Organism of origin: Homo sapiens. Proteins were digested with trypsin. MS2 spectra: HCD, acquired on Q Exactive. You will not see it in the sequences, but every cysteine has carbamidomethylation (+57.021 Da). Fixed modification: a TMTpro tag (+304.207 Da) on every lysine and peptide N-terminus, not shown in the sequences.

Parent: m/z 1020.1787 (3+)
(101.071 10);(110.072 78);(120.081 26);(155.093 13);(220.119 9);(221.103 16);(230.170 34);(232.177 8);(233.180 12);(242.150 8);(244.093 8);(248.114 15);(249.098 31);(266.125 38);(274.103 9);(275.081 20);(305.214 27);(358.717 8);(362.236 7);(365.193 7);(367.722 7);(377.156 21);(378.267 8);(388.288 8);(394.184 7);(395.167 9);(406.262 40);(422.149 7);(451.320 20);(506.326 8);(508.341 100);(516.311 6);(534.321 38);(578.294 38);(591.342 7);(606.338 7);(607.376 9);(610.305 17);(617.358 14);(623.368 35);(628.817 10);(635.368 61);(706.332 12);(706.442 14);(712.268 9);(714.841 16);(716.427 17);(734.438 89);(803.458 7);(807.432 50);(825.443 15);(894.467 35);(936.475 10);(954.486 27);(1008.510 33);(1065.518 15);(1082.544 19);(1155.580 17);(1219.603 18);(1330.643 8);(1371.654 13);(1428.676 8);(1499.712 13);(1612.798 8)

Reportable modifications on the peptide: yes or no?
Yes, this peptide carries oxidation on W18.

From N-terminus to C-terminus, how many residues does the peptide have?
21 amino acid residues.

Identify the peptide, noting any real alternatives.
TQTVCNFTDGALVQHQEW[Oxidation]DGK
Posterior probability: 90%
Other possibilities: none in contention

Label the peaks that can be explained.
imm(Q) 101.071 | imm(H) 110.072 | imm(F) 120.081 | int GAL 242.150 | int DGA 244.093 | int QH 266.125 | int TDG 274.103 | int CN 275.081 | intact tag 305.214 | int VQH 365.193 | int HQE-H2O 377.156 | a1 378.267 | int QHQ 394.184 | int HQE 395.167 | b1 406.262 | int CNF 422.149 | y1 451.320 | a2 506.326 | y2 508.341 | b2-H2O 516.311 | b2 534.321 | y3-NH3 606.338 | a3 607.376 | y7++ 610.305 | b3-H2O 617.358 | y3 623.368 | b3 635.368 | a4 706.442 | b4-H2O 716.427 | b4 734.438 | y4-H2O 807.432 | y4 825.443 | b5 894.467 | y5-H2O 936.475 | y5 954.486 | b6 1008.510 | y6-NH3 1065.518 | y6 1082.544 | b7 1155.580 | y7 1219.603 | y8-NH3 1330.643 | b9 1371.654 | b10 1428.676 | b11 1499.712 | b12 1612.798